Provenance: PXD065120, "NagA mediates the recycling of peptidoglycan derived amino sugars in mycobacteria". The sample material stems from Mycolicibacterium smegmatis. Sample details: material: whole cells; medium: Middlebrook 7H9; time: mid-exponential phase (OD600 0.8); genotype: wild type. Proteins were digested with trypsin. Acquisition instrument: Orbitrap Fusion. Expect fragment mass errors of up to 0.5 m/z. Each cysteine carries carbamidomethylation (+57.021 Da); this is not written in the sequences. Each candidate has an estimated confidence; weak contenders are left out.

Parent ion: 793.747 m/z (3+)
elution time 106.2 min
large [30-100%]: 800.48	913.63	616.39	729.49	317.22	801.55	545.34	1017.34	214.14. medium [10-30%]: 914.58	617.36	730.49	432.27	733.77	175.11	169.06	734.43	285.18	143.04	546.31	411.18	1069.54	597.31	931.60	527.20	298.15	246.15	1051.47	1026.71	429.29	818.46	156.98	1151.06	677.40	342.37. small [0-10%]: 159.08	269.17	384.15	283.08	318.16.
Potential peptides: {"AAAASGPAGEDGLGNNLLALAIDAAR": "high, 99%"}
Modified residues: none | Elemental formula: C100H167N31O36 | Explained intensity: 78% | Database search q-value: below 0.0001 | From protein: Probable methylmalonyl-CoA mutase large subunit (MSMEG_3159, A0QX36) | Position in protein: 535-560 | Observed mass: 2378.219 Da | Residues whose order the peaks leave open: S5-G6, P7-A8, G9-N16
Annotated peaks:
m/z 143.04: b(2)
m/z 159.08: y(3) 2+
m/z 175.11: y(1)
m/z 214.14: b(3)
m/z 246.15: y(2)
m/z 285.18: b(4)
m/z 317.22: y(3)
m/z 411.18: b(6)-H2O
m/z 429.29: b(6)
m/z 432.27: y(4)
m/z 545.34: y(5)
m/z 546.31: y(5) M+1
m/z 597.31: b(8)
m/z 616.39: y(6)
m/z 617.36: y(6) M+1
m/z 677.40: b(16) 2+
m/z 729.49: y(7)
m/z 730.49: y(7) M+1
m/z 733.77: b(17) 2+
m/z 800.48: y(8)
m/z 801.55: y(8) M+1
m/z 913.63: y(9)
m/z 914.58: y(9) M+1
m/z 1026.71: y(10)